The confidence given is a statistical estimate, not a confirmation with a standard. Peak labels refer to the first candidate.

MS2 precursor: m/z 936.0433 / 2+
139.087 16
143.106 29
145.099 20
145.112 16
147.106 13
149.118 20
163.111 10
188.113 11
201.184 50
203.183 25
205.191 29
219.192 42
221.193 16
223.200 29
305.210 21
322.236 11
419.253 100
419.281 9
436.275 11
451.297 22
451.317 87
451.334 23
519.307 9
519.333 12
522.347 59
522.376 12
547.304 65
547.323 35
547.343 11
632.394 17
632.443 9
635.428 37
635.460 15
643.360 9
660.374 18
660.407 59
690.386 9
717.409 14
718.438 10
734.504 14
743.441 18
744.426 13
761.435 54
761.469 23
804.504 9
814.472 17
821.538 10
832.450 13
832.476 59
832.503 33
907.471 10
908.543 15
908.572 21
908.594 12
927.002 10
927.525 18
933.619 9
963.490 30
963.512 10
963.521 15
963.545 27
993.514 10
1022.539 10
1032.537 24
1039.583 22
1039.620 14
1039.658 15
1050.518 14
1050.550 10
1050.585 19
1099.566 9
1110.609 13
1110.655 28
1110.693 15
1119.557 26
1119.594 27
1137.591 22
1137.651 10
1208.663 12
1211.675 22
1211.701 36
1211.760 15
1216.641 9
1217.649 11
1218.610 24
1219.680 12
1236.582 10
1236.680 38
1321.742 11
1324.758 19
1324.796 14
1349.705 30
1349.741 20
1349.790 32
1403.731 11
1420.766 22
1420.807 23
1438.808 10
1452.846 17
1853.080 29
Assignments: 451.317: y1 +K(itraq8); 522.347: y2 +A; 635.428: y3 +L; 734.504: y4 +V; 821.538: y5 +S; 908.572: y6 +S; 1039.620: y7 +M; 1110.655: y8 +A; 1211.701: y9 +T; 1324.796: y10 +L; 1452.846: y11 +Q; 419.253: b1 +(itraq8)-N; 547.323: b2 +Q; 660.407: b3 +L; 761.435: b4 +T; 832.476: b5 +A; 963.521: b6 +M; 1050.550: b7 +S; 1137.591: b8 +S; 1236.680: b9 +V; 1349.741: b10 +L; 1420.766: b11 +A; 804.504: y5-NH3; 643.360: b3-NH3; 743.441: b4-H2O; 744.426: b4-NH3; 814.472: b5-H2O; 1032.537: b7-H2O; 1119.594: b8-H2O; 1403.731: b11-NH3; 632.394: a3; 1208.663: a9; 1321.742: a10; 927.525: precursor-NH3^2; 305.210: whole tag
Match: (itraq8)-NQLTAMSSVLAK(itraq8)
Match probability: 99%
Other contenders: n/a
Molecular formula: C67[13C]14H143N21[15N]2O24S; Calculated monoisotopic mass: 1870.0807 Da; Error: -4.6 ppm; Intensity explained: 45%; Bonds covered: 11 of 11; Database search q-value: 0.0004; Source protein: Eukaryotic translation initiation factor 3 subunit A (EIF3A, A0ABI7WQT7); Position in protein: 521-532; Protein's organism: Felis catus

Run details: The sample material stems from Felis catus. Sample details: time: 7 days post-infection. Enzymatic digestion was performed using trypsin. The instrument was TripleTOF 5600.